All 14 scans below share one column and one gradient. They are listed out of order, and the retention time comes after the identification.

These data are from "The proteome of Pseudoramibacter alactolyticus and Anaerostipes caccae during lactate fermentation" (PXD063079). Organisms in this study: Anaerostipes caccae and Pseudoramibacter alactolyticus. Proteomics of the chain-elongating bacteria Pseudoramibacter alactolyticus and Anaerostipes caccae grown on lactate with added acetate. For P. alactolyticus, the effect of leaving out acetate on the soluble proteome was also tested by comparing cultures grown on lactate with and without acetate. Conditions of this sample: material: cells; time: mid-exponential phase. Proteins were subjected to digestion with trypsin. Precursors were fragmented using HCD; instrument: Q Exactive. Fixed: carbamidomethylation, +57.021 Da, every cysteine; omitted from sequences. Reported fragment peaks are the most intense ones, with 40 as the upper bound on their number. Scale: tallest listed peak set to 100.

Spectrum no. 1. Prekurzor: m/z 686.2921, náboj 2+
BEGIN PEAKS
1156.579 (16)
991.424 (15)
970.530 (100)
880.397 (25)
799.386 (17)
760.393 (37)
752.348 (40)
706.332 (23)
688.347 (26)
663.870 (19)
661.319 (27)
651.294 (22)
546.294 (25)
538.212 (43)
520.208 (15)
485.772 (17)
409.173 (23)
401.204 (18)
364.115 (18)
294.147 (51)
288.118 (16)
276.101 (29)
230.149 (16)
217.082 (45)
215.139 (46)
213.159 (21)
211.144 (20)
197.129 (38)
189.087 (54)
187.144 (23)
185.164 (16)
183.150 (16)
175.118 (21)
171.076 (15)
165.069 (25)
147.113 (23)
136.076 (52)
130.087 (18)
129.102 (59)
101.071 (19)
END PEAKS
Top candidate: SEM(+15.99)QQTIEDM(+15.99)K (99%)
Peak identities: 101.07 = Q immonium, 129.10 = y1-18, 130.09 = y1-17, 147.11 = y1, 189.09 = a2, 217.08 = b2, 230.15 = y2-64, 294.15 = y2, 364.12 = b3, 409.17 = y3, 520.21 = y4-18, 538.21 = y4, 651.29 = y5, 688.35 = y6-64, 752.35 = y6, 880.40 = y7, 991.42 = y8-17
Elution time: 26.0 minutes

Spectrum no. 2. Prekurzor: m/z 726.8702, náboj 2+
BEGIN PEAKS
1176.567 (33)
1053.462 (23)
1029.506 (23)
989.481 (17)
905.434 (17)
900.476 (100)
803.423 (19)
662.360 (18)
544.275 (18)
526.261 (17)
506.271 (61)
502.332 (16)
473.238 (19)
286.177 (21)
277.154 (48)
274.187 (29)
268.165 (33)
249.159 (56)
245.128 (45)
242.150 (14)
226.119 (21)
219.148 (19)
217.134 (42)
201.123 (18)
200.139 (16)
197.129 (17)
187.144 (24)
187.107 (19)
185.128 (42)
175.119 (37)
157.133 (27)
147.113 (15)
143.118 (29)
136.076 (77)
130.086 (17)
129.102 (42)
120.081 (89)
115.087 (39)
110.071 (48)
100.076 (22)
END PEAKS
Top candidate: LYFEPLTAEDVR (99%)
Peak identities: 120.08 = F immonium, 136.08 = Y immonium, 175.12 = y1, 249.16 = a2, 268.17 = LTA-18 internal, 274.19 = y2, 277.15 = b2, 286.18 = LTA internal, 803.42 = y7, 900.48 = y8
Elution time: 42.3 minutes

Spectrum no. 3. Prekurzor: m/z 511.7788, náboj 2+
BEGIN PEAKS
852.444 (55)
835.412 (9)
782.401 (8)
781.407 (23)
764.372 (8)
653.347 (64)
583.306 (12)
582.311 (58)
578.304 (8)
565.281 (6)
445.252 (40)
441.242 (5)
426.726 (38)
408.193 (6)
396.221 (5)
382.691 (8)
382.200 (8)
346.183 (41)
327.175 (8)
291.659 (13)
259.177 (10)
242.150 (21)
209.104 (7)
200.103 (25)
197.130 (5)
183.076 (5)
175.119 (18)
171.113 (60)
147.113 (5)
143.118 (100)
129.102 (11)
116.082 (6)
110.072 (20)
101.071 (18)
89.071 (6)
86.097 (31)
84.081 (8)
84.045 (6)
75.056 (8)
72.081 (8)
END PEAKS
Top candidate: GIAQAHVGNR (99%)
Peak identities: 72.08 = V immonium, 84.05 = Q-17 immonium, 86.10 = L/I immonium, 101.07 = Q immonium, 110.07 = H immonium, 143.12 = a2, 171.11 = b2, 175.12 = y1, 200.10 = AQ internal, 209.10 = AH internal, 242.15 = b3, 291.66 = y5(2+), 327.18 = y6(2+), 346.18 = y3, 382.69 = y7-17(2+), 426.73 = y8(2+), 441.24 = b5, 445.25 = y4, 565.28 = y5-17, 578.30 = b6, 582.31 = y5, 653.35 = y6, 781.41 = y7, 835.41 = y8-17, 852.44 = y8
Elution time: 15.1 minutes

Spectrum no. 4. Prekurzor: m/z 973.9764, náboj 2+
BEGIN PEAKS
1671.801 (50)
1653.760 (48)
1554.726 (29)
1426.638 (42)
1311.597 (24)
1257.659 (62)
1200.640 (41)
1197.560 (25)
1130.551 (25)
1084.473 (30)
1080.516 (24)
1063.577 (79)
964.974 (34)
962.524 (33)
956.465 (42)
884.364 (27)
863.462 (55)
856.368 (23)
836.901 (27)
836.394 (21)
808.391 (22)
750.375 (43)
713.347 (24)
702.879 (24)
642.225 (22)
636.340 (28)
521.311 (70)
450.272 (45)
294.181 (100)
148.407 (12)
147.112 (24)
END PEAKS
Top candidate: FQGGDNAGHTVINDAGVFK (99%)
Peak identities: 147.11 = y1, 294.18 = y2, 450.27 = y4, 521.31 = y5, 636.34 = y6, 713.35 = y14-17(2+), 750.38 = y7, 836.39 = y17(2+), 836.90 = y17(2+) M+1, 856.37 = a9, 863.46 = y8, 884.36 = b9, 962.52 = y9, 964.97 = precursor-18(2+), 1063.58 = y10, 1084.47 = b11, 1197.56 = b12, 1200.64 = y11, 1257.66 = y12, 1311.60 = b13, 1426.64 = b14, 1653.76 = b17, 1671.80 = y17
Elution time: 30.0 minutes

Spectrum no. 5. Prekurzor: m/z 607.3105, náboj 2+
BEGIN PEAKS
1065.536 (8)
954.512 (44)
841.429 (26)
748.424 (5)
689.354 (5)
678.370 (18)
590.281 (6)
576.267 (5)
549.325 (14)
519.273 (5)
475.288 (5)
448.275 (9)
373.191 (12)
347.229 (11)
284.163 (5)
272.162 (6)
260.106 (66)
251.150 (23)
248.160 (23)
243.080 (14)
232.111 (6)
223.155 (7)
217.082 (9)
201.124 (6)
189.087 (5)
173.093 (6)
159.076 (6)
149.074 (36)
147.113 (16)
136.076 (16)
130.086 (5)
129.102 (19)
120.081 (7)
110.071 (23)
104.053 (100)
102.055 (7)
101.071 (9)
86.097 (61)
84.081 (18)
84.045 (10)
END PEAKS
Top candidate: MQLYETTVTK (99%)
Peak identities: 84.05 = E-18 immonium, 84.08 = K-17 immonium, 86.10 = L/I immonium, 101.07 = Q immonium, 102.06 = E immonium, 104.05 = M immonium, 129.10 = y1-18, 130.09 = y1-17, 136.08 = Y immonium, 147.11 = y1, 201.12 = TV internal, 232.11 = a2, 243.08 = b2-17, 248.16 = y2, 260.11 = b2, 347.23 = y3, 373.19 = b3, 448.28 = y4, 549.33 = y5, 678.37 = y6, 841.43 = y7, 954.51 = y8, 1065.54 = y9-17
Elution time: 23.9 minutes

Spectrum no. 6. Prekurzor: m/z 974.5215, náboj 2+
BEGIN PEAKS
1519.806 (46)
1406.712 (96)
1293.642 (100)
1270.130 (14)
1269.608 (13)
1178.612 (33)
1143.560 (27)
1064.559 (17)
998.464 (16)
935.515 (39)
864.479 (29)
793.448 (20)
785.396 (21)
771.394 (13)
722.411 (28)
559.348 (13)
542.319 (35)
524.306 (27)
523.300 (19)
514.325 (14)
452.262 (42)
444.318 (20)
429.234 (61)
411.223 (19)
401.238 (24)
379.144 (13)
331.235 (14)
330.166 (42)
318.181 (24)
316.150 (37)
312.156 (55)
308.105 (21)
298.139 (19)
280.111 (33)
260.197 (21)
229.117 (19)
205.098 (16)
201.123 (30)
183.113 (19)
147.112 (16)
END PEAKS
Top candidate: LSEVLIDNEAAAYDLAIK (99%)
Peak identities: 147.11 = y1, 183.11 = b2-18, 201.12 = b2, 229.12 = EV internal, 260.20 = y2, 298.14 = SEV-18 internal, 312.16 = b3-18, 316.15 = SEV internal, 330.17 = b3, 331.24 = y3, 401.24 = a4, 411.22 = b4-18, 429.23 = b4, 444.32 = y4, 514.33 = a5, 524.31 = b5-18, 542.32 = b5, 559.35 = y5, 722.41 = y6, 793.45 = y7, 864.48 = y8, 935.52 = y9, 1064.56 = y10, 1178.61 = y11, 1293.64 = y12, 1406.71 = y13, 1519.81 = y14
Elution time: 50.2 minutes

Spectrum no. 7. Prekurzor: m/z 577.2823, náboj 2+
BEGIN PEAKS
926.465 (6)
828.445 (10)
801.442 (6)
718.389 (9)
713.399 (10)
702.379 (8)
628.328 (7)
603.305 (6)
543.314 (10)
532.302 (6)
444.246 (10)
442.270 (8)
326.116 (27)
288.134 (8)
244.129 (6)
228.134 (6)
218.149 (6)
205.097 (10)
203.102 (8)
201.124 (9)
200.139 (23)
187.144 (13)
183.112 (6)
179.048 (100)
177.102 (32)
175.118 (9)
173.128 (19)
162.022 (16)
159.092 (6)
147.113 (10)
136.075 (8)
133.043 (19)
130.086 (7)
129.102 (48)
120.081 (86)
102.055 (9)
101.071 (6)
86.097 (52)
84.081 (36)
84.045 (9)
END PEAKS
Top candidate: TVKDVVADFC (99%)
Peak identities: 84.08 = K-17 immonium, 120.08 = F immonium, 133.04 = C(cam) immonium, 173.13 = a2, 179.05 = y1, 183.11 = b2-18, 201.12 = b2, 244.13 = KD internal, 326.12 = y2, 444.25 = b4, 543.31 = b5, 828.45 = b8
Elution time: 31.2 minutes

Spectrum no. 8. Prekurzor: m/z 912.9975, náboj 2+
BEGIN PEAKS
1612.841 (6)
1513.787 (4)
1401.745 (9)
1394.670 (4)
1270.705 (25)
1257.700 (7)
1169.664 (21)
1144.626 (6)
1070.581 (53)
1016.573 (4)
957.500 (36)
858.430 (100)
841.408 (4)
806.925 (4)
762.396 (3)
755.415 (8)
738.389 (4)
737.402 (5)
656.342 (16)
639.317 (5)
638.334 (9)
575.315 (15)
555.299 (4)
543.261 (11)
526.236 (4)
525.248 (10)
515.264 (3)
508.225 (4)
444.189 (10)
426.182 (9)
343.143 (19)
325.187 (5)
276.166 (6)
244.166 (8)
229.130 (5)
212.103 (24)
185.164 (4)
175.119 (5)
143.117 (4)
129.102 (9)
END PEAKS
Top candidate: VLPNMTVLVPADAVETR (99%)
Peak identities: 175.12 = y1, 185.16 = a2, 212.10 = PN internal, 276.17 = y2, 325.19 = LPN internal, 343.14 = PNM internal, 444.19 = PNMT internal, 543.26 = PNMTV internal, 555.30 = b5, 575.32 = y5, 638.33 = b6-18, 639.32 = b6-17, 656.34 = b6, 737.40 = b7-18, 738.39 = b7-17, 755.42 = b7, 806.93 = y15(2+), 841.41 = y8-17, 858.43 = y8, 957.50 = y9, 1070.58 = y10, 1169.66 = y11, 1270.71 = y12, 1401.75 = y13, 1612.84 = y15
Elution time: 48.0 minutes

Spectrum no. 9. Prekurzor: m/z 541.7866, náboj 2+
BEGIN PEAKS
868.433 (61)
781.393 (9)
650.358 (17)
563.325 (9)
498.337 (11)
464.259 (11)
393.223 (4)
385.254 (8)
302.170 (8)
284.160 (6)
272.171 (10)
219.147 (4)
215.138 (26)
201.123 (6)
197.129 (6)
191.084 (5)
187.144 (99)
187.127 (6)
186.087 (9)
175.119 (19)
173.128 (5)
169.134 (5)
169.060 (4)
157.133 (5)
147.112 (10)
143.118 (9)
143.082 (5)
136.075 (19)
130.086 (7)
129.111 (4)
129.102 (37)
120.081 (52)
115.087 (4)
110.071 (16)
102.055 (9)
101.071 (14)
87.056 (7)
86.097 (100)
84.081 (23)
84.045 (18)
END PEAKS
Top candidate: TLSMSVAAFR (99%)
Peak identities: 86.10 = L/I immonium, 115.09 = AA-28 internal, 120.08 = F immonium, 143.08 = AA internal, 173.13 = LS-28 internal, 175.12 = y1, 187.14 = a2, 197.13 = b2-18, 201.12 = LS internal, 215.14 = b2, 284.16 = b3-18, 302.17 = b3, 393.22 = y3, 464.26 = y4, 563.33 = y5, 650.36 = y6, 781.39 = y7, 868.43 = y8
Elution time: 34.9 minutes

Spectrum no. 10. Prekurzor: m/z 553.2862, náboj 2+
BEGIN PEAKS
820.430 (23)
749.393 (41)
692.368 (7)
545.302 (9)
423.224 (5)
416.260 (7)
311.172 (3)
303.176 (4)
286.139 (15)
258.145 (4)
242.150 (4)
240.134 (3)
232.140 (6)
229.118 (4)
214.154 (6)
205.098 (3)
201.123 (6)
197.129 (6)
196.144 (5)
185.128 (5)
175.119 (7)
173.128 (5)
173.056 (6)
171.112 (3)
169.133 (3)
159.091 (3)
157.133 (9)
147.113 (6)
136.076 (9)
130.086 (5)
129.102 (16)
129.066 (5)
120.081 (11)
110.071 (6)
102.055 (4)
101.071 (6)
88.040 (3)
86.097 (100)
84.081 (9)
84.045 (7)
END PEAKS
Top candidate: GDLAGFELAGR (99%)
Peak identities: 84.05 = E-18 immonium, 86.10 = L/I immonium, 88.04 = D immonium, 101.07 = AG-28 internal, 102.06 = E immonium, 120.08 = F immonium, 129.07 = AG internal, 157.13 = LA-28 internal, 173.06 = b2, 175.12 = y1, 185.13 = LA internal, 201.12 = DL-28 internal, 205.10 = GF internal, 229.12 = DL internal, 232.14 = y2, 242.15 = LAG internal, 258.15 = a3, 286.14 = b3, 303.18 = y3, 416.26 = y4, 545.30 = y5, 692.37 = y6, 749.39 = y7, 820.43 = y8
Elution time: 33.8 minutes

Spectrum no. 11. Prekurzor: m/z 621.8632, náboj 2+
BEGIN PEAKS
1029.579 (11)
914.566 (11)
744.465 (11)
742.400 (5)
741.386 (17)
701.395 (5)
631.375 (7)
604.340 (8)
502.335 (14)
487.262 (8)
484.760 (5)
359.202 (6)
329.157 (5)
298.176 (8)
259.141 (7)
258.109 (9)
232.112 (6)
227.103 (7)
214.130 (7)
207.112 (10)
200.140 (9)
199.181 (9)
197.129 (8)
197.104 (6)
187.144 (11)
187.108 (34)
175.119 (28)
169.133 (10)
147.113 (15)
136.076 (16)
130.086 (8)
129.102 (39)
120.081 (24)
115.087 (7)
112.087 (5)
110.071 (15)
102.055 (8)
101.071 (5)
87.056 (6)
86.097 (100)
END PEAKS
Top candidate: GRDGLIEILTR (99%)
Peak identities: 86.10 = L/I immonium, 102.06 = E immonium, 112.09 = R-17 immonium, 175.12 = y1, 197.10 = b2-17, 214.13 = b2, 259.14 = y2-17, 329.16 = b3, 502.34 = y4, 631.38 = y5, 741.39 = b7, 744.47 = y6, 914.57 = y8
Elution time: 37.7 minutes

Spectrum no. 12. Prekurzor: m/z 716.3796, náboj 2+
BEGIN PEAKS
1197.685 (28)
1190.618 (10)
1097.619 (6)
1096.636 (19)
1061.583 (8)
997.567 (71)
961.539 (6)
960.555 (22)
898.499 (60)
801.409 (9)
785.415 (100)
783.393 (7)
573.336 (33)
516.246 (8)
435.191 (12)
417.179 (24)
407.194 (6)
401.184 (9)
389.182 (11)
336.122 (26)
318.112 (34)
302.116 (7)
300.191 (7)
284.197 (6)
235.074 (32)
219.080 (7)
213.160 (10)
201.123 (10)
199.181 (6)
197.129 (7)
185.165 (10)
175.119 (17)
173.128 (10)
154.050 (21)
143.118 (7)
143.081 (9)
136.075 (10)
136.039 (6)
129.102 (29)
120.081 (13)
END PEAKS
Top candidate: SM(+15.99)TVVLPDGEIVR (99%)
Peak identities: 173.13 = TV-28 internal, 175.12 = y1, 185.17 = VL-28 internal, 201.12 = TV internal, 213.16 = VL internal, 235.07 = b2, 300.19 = TVV internal, 318.11 = b3-18, 336.12 = b3, 407.19 = a4, 417.18 = b4-18, 435.19 = b4, 516.25 = b5-18, 573.34 = y5, 785.42 = y7, 898.50 = y8, 997.57 = y9, 1096.64 = y10, 1197.69 = y11
Elution time: 40.4 minutes

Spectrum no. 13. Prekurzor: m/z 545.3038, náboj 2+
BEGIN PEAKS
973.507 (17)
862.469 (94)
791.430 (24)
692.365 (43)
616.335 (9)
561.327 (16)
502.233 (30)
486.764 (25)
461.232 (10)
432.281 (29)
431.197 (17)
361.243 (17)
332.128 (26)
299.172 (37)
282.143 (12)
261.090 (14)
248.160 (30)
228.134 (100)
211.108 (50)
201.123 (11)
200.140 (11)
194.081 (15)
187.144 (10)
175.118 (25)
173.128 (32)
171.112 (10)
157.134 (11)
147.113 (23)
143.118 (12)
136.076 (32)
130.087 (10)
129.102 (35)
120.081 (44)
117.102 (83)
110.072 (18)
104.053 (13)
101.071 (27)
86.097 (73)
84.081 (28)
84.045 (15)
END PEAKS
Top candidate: VQAVMEAITK (99%)
Peak identities: 84.05 = E-18 immonium, 84.08 = K-17 immonium, 86.10 = L/I immonium, 101.07 = Q immonium, 104.05 = M immonium, 129.10 = y1-18, 130.09 = y1-17, 143.12 = AV-28 internal, 147.11 = y1, 171.11 = AV internal, 200.14 = a2, 211.11 = b2-17, 228.13 = b2, 248.16 = y2, 261.09 = ME internal, 282.14 = b3-17, 299.17 = b3, 332.13 = MEA internal, 361.24 = y3, 431.20 = AVME internal, 432.28 = y4, 486.76 = y9-18(2+), 561.33 = y5, 692.37 = y6, 791.43 = y7, 862.47 = y8, 973.51 = y9-17
Elution time: 24.9 minutes

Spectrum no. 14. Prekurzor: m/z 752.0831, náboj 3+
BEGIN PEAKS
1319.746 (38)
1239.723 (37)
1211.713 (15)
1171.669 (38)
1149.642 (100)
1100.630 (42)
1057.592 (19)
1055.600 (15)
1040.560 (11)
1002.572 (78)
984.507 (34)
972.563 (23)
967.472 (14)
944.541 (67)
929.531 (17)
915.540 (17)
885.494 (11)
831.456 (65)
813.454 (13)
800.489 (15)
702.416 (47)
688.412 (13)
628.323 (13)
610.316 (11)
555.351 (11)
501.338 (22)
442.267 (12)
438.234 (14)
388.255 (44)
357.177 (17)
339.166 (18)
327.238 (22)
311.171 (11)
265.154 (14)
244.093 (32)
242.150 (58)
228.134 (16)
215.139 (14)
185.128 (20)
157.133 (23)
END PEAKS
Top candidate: LTLNLADDQVAGVLESNIGALK (99%)
Peak identities: 215.14 = b2, 228.13 = VAG internal, 242.15 = IGA internal, 388.26 = y4, 442.27 = b4, 501.34 = y5, 555.35 = b5, 702.42 = y7, 813.45 = y8-18, 831.46 = y8, 944.54 = y9, 967.47 = b9-17, 984.51 = b9, 1100.63 = y11, 1171.67 = y12
Elution time: 63.2 minutes